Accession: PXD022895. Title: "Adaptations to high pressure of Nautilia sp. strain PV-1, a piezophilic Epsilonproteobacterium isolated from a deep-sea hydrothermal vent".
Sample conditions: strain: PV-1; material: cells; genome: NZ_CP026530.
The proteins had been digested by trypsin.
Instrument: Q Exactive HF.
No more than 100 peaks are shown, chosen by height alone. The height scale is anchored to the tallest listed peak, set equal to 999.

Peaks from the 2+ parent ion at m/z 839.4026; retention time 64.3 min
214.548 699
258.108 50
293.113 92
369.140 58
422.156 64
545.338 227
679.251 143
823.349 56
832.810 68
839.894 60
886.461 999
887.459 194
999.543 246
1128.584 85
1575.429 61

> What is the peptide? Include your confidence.
YEEQEIPEDLREK, probability 0.99

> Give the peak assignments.
886.461	y7
999.543	y8
545.338	y4
887.459	y7 isotope
679.251	b5
293.113	b2
1128.584	y9
422.156	b3
258.108	int(EQ)

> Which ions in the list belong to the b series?
b2, b3 and b5.